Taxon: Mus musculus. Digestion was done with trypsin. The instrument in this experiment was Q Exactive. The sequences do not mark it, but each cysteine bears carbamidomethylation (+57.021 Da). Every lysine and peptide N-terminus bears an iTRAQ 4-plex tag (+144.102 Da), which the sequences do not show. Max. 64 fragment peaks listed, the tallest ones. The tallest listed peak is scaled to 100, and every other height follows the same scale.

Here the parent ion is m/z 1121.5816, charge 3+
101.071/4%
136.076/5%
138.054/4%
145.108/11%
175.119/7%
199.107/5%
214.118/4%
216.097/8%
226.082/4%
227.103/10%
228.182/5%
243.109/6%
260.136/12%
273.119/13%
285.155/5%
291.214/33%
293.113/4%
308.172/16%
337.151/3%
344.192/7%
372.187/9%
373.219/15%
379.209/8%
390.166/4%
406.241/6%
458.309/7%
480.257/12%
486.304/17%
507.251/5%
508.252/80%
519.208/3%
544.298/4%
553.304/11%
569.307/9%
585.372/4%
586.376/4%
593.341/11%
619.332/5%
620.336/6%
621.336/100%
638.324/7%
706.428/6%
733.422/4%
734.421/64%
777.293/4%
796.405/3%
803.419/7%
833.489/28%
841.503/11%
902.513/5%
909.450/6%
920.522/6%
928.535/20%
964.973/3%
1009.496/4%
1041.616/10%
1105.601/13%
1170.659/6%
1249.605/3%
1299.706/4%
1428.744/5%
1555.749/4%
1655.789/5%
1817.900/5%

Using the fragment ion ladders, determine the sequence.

The precursor at m/z 1121.5816 with charge 3+ has a neutral mass of 3361.723 Da.

The y ladder begins at 19.018 (water plus a proton) and is read from the C-terminus:
y1 291.214: +272.196 = K(+144.10)
y2 406.241: +115.027 = D
y3 569.307: +163.066 = Y
y4 841.503: +272.196 = K(+144.10)
y5 928.535: +87.032 = S
y6 1041.616: +113.081 = L/I
y7 1170.659: +129.043 = E
y8 1299.706: +129.047 = E
y9 1428.744: +129.038 = E
y(n) 1817.900: +389.156 = a gap that this step does not resolve
From the last y ion to the whole peptide (MH+): 1544.83 = a gap that this step does not resolve

b ions read from the N-terminal end; the starting point is a proton (1.007):
b1 308.172: +307.165 = Y with the terminal +144.10
b2 379.209: +71.037 = A
b3 508.252: +129.043 = E
b4 621.336: +113.084 = L/I
b5 734.421: +113.085 = L/I
b6 833.489: +99.068 = V
b7 920.522: +87.033 = S
b9 1105.601: +185.079 = a gap that could be A + N, or G + Q

b 1105.601 plus y 1817.900 differs from the neutral mass plus two protons by 440.24 = a gap that this step does not resolve

Partial sequence: YAELLVS[185.079][440.24][389.156]EEELSKYDK. Mass does not tell L from I, so L stands for either.

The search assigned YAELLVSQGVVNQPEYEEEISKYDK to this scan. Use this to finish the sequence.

QG weighs 185.080, for the gap of 185.079.
VVNQ weighs 440.238, for the gap of 440.24.
PEY weighs 389.159, for the gap of 389.156.
Its calculated mass is 3361.729 Da, and the precursor gives 3361.723.

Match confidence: secure, 99%
Peak annotations: imm(Q) (101.071) | imm(Y) (136.076) | tag ion (145.108) | int PE-CO (199.107) | int VN (214.118) | int SQ (216.097) | int PE (227.103) | int NQ (243.109) | int SQG (273.119) | y3++ (285.155) | y1 (291.214) | int EY (293.113) | b1 (308.172) | int VSQG (372.187) | b2 (379.209) | int PEY (390.166) | y2 (406.241) | a3 (480.257) | b3 (508.252) | int PEYE (519.208) | y3 (569.307) | a4 (593.341) | b4 (621.336) | int SKYD (638.324) | a5 (706.428) | b5 (734.421) | int PEYEEE (777.293) | y10++ (796.405) | b6 (833.489) | y4 (841.503) | b7-H2O (902.513) | y12++ (909.450) | b7 (920.522) | y5 (928.535) | y13-NH3++ (964.973) | y6 (1041.616) | b9 (1105.601) | y7 (1170.659) | y8 (1299.706) | y9 (1428.744) | y12 (1817.900)